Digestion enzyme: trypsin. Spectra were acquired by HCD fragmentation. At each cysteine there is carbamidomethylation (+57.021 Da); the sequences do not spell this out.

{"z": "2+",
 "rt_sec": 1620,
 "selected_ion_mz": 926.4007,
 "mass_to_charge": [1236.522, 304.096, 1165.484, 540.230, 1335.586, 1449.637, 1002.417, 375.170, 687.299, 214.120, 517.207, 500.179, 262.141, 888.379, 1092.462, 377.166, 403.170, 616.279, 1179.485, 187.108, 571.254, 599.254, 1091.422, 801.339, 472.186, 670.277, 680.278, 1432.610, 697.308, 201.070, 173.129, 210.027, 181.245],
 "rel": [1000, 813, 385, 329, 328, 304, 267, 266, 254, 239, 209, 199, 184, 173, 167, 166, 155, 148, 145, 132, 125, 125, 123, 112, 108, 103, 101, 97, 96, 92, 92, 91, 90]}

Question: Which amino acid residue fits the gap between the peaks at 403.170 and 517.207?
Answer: Difference 114.037, in line with asparagine (N) (residue mass 114.043).

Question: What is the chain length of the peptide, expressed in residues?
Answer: Peptide length = 16 residues.

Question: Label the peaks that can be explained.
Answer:
mz,ion
262.141,y2
377.166,y3
540.230,y4
801.339,y6
888.379,y7
1002.417,y8
1236.522,y10
1335.586,y11
1449.637,y12
304.096,b3
403.170,b4
517.207,b5
616.279,b6
687.299,b7
1165.484,b11
1432.610,y12-17
500.179,b5-17
599.254,b6-17
670.277,b7-17
375.170,a4
214.120,VN internal

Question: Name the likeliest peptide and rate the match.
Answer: MGDVNVAYNSNFYDDK (0.99)

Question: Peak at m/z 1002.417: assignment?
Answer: m/z 1002.417 is identified as y8, representing the last 8 residues (NSNFYDDK), charge 1+.

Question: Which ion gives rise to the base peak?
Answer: mz=1236.522; ion=y10; description=the last 10 residues (AYNSNFYDDK), charge 1+